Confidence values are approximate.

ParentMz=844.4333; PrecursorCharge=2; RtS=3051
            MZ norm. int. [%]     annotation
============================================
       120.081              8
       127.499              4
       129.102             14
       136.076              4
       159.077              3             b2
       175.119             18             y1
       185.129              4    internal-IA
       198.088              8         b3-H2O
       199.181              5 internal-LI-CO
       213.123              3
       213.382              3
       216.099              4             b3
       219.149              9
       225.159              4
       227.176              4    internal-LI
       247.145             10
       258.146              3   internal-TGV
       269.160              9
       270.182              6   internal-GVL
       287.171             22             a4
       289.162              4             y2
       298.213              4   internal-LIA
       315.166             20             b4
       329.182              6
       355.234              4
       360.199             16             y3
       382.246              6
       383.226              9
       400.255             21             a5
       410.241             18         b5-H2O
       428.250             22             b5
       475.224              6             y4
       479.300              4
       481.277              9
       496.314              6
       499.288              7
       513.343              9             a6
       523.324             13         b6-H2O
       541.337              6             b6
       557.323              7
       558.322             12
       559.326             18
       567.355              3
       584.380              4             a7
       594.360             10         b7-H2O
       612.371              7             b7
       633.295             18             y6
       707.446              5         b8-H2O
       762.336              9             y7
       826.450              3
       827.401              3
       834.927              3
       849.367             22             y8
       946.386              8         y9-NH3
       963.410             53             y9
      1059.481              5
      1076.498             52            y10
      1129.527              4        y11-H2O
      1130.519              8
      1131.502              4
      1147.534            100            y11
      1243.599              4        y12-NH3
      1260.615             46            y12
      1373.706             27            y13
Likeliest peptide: GTGVLIALNSEGTDANR
Match probability: 0.99
Elemental formula: C69H118N22O27
Error: -1.0 ppm
Intensity explained: 76%
Backbone bonds with an ion: 14 of 16
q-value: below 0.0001
Observed mass: 1686.852 Da
Stretches of unproven order: G1-T2, G12-T13

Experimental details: The biological material was derived from Maribacter sp. MAR_2009_72. Conditions of this sample: strain: MAR_2009_72 (DSM 29384); material: cells; medium: HaHa_100V with 0.3 g/L casamino acids; treatment: galactose; dose: 2 g/L; time: harvest at OD600 0.25. The sample was digested using trypsin. Mass spectrometer: Q Exactive HF. Fragmentation method: HCD.